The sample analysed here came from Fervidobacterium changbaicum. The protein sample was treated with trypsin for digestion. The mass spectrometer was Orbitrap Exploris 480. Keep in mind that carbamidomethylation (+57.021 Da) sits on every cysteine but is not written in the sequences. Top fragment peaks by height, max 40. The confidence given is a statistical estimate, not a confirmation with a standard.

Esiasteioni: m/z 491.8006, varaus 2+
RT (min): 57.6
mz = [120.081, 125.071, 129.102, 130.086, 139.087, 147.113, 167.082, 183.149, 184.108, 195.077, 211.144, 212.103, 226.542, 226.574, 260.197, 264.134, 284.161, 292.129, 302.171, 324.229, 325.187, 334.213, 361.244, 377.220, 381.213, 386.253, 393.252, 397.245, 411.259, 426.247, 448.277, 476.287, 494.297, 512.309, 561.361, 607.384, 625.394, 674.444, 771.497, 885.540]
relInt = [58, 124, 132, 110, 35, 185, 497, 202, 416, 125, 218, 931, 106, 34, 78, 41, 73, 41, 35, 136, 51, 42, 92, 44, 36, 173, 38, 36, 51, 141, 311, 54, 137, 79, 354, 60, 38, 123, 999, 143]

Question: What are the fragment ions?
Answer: 147.113 [y1 +K]; 260.197 [y2 +L]; 361.244 [y3 +T]; 448.277 [y4 +S]; 561.361 [y5 +I]; 674.444 [y6 +I]; 771.497 [y7 +P]; 386.253 [y7²⁺]; 885.540 [y8 +N]; 212.103 [b2 +PN]; 129.102 [y1-H2O]; 130.086 [y1-NH3]; 195.077 [b2-NH3]; 292.129 [b3-NH3]; 184.108 [a2]; 183.149 [int(PI-CO)]; 211.144 [int(PI)]; 284.161 [int(IST-H2O)]; 302.171 [int(IST)]; 324.229 [int(PII)]; 325.187 [int(NPI)]; 411.259 [int(PIIS)]; 512.309 [int(PIIST)]; 625.394 [int(PIISTL)]

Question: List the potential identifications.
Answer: PNPIISTLK
ID confidence: 99%

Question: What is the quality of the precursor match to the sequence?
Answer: m/z (calc) = 491.8002; error = +0.8 ppm.

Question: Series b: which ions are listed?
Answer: b2.

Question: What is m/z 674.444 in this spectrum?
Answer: m/z 674.444: y6, the last 6 residues (IISTLK), charge 1+.